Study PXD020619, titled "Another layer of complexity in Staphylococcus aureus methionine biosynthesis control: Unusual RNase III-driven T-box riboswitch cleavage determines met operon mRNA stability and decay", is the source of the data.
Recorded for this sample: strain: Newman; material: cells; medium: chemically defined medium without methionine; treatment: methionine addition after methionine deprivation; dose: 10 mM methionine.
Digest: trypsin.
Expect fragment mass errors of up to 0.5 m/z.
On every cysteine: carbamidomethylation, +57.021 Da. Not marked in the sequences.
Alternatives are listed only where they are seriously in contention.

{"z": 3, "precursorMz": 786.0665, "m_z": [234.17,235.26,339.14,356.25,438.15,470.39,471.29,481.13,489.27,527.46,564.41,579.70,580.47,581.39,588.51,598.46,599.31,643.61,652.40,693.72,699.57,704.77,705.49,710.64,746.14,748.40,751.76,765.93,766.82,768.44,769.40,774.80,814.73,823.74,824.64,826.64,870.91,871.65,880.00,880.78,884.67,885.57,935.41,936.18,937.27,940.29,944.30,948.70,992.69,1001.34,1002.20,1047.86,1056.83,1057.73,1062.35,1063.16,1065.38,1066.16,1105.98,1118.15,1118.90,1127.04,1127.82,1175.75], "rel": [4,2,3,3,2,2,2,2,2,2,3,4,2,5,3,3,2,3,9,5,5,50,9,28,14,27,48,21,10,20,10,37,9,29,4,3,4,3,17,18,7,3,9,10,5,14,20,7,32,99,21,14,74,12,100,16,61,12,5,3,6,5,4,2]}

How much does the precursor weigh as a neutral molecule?
The expression (m/z − 1.00728) × 3 evaluates to 2355.178 Da.

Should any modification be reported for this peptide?
No modifications to list.

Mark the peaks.
y2 234.17, y10 1175.75, y10^2 588.51, y11^2 652.40, y13^2 765.93, y14^2 823.74, y15^2 880.00, y16^2 944.30, y17^2 1001.34, y18^2 1065.38, y19^3 748.40, b3 356.25, b4 470.39, b5 598.46, b8 940.29, b18^2 1062.35, b3-NH3 339.14, b13-H2O^2 774.80, y18^3 or b12-H2O^2 710.64

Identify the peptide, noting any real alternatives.
NLQNQIDNLKQQEQNKADSK
Probability correct: 0.99

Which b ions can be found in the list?
b3, b4, b5, b8 and b18.

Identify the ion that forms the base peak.
The peak at m/z 1062.35 comes from b18^2, that is, the first 18 residues (NLQNQIDNLKQQEQNKAD), charge 2+.

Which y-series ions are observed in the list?
y2, y10, y11, y13, y14, y15, y16, y17, y18 and y19.

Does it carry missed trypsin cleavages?
Missed after K10 and K16; count 2.